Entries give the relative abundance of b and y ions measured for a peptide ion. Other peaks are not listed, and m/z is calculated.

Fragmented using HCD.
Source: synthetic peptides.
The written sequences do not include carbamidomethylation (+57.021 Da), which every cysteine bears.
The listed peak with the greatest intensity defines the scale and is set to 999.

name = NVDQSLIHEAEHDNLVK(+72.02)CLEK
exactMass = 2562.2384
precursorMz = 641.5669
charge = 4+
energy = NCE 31
# mass I Annotation
147.113 882 y(1)
214.119 999 b(2)
276.155 428 y(2)
329.146 191 b(3)
359.199 8 y(8)(3+)
389.239 133 y(3)
424.731 65 y(6)(2+)
457.204 36 b(4)
481.273 653 y(7)(2+)
534.910 41 b(14)(3+)
549.270 29 y(4)
554.275 85 b(10)(2+)
657.320 161 b(6)
728.859 144 y(11)(2+)
763.371 176 b(19)(3+)
784.050 96 y(19)(3+)
806.385 106 b(20)(3+)
828.898 51 y(13)(2+)
858.403 298 b(15)(2+)
907.937 41 b(16)(2+)
961.539 540 y(7)
1010.512 22 y(16)(2+)
1054.028 38 y(17)(2+)
1107.543 29 b(10)
1236.585 10 b(11)

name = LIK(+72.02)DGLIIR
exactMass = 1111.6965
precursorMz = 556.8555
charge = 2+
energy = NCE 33
# mass I Annotation
175.119 217 y(1)
227.175 108 b(2)
288.203 76 y(2)
401.287 77 y(3)
427.292 32 b(3)
443.771 85 y(7)(2+)
500.313 87 y(8)(2+)
514.371 23 y(4)
571.393 403 y(5)
599.340 34 b(5)
686.420 553 y(6)
886.536 999 y(7)
999.620 92 y(8)

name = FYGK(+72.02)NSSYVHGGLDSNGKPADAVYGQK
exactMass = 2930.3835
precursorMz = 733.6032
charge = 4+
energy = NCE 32
# mass I Annotation
147.113 283 y(1)
275.171 76 y(2)
311.139 399 b(2)
332.193 229 y(3)
368.160 152 b(3)
438.203 22 b(11)(3+)
457.211 38 b(12)(3+)
474.743 461 y(9)(2+)
495.256 270 y(4)
538.790 103 y(10)(2+)
567.301 215 y(11)(2+)
568.277 195 b(4)
594.325 46 y(5)
628.291 5 b(10)(2+)
665.362 169 y(6)
667.839 19 y(13)(2+)
682.320 169 b(5)
685.312 27 b(12)(2+)
725.352 122 y(14)(2+)
780.389 227 y(7)
799.368 121 b(14)(2+)
851.426 250 y(8)
855.417 20 y(24)(3+)
867.407 31 b(24)(3+)
928.416 9 b(17)(2+)
929.100 168 b(26)(3+)
948.479 999 y(9)
1076.573 12 y(10)
1133.595 77 y(11)
1247.638 8 y(12)
1255.574 25 b(10)
1482.701 27 b(13)
1597.728 10 b(14)

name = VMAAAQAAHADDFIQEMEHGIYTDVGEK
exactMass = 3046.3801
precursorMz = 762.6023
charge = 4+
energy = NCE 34
# mass I Annotation
147.113 350 y(1)
231.116 929 b(2)
276.155 111 y(2)
302.153 291 b(3)
333.177 575 y(3)
373.190 50 b(4)
432.245 999 y(4)
547.272 148 y(5)
559.777 352 y(10)(2+)
572.286 19 b(6)
576.759 10 b(12)(2+)
624.299 38 y(11)(2+)
643.323 10 b(7)
648.320 206 y(6)
689.819 83 y(12)(2+)
746.342 17 b(21)(3+)
754.340 65 y(13)(2+)
778.683 144 y(20)(3+)
802.362 43 y(21)(3+)
811.383 424 y(7)
818.370 91 y(14)(2+)
826.041 65 y(22)(3+)
835.386 17 b(16)(2+)
868.727 38 y(23)(3+)
874.912 55 y(15)(2+)
892.406 149 y(24)(3+)
916.085 176 y(25)(3+)
924.467 159 y(8)
939.764 504 y(26)(3+)
981.489 780 y(9)
1005.959 93 y(17)(2+)
1062.467 16 b(20)(2+)
1063.473 130 y(18)(2+)
1098.991 258 y(19)(2+)
1118.548 453 y(10)
1167.521 403 y(20)(2+)
1203.039 178 y(21)(2+)
1238.558 157 y(22)(2+)
1247.590 187 y(11)
1299.579 19 b(13)
1302.587 32 y(23)(2+)
1308.578 18 b(24)(2+)
1338.106 20 y(24)(2+)
1378.631 158 y(12)
1386.623 17 b(26)(2+)
1507.673 142 y(13)
1635.732 80 y(14)
1748.816 26 y(15)
1895.884 20 y(16)

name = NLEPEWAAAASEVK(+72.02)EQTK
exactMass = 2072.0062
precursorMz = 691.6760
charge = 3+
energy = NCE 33
# mass I Annotation
147.113 266 y(1)
228.134 591 b(2)
248.160 103 y(2)
357.177 379 b(3)
376.219 147 y(3)
454.230 88 b(4)
505.262 170 y(4)
617.320 197 y(11)(2+)
705.378 322 y(5)
769.352 114 b(6)
804.446 166 y(6)
923.447 912 y(16)(2+)
1020.521 190 y(8)
1053.500 999 b(10)
1091.558 121 y(9)

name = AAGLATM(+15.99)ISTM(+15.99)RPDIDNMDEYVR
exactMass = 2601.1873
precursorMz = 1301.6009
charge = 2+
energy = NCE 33
# mass I Annotation
143.081 57 b(2)
175.119 420 y(1)
200.103 93 b(3)
313.187 169 b(4)
437.251 285 y(3)
566.293 999 y(4)
926.404 983 y(7)
1154.515 567 y(9)
1366.594 289 y(11)